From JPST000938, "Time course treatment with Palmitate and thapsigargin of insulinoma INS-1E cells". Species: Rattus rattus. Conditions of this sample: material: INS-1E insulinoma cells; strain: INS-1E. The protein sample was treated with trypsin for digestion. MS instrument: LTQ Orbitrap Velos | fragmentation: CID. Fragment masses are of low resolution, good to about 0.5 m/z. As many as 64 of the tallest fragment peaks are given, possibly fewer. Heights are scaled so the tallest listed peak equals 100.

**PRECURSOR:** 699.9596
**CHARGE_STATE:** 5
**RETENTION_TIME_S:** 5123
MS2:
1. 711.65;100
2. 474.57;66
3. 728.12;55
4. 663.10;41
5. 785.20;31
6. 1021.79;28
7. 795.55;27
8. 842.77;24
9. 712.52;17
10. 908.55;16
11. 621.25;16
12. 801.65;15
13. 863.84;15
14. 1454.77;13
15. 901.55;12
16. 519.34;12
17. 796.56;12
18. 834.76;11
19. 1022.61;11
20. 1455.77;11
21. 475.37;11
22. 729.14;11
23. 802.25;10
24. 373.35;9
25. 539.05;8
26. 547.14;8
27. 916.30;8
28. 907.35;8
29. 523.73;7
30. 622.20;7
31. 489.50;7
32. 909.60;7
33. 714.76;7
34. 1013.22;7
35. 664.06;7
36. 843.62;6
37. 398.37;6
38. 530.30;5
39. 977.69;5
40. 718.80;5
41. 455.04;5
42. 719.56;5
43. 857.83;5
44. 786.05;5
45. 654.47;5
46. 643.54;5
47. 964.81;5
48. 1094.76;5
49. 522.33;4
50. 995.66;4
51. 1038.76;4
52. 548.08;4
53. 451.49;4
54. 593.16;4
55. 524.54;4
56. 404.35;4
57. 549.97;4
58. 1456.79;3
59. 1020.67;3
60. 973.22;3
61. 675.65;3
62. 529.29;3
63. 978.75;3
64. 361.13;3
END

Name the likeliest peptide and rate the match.
(itraq8)-VDYILSVM(ox)NVPNFDFPPEFYEHAK(itraq8)
Estimated confidence: very high, 99%
Other candidates: -

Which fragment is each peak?
b1 at 404.35, y1 at 451.49, b2 at 519.34, y2 at 522.33, y6^2 at 549.97, a3 at 654.47, y8^2 at 663.10, y9^2 at 711.65, b10^2 at 728.12, y10^2 at 785.20, b4 at 795.55, b4 M+1 at 796.56, y17^3 at 801.65, y18^3 at 834.76, y11^2 at 842.77, y19^3 at 863.84, y20^3 at 901.55, b5 at 908.55, b5 M+1 at 909.60, y12^2 at 916.30, y13^2 at 973.22, b6 at 995.66, y14^2 at 1021.79, b7 at 1094.76, b10 at 1454.77, b10 M+1 at 1455.77

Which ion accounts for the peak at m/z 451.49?
Assignment for m/z 451.49: y1, i.e. the last residue (K), charge 1+.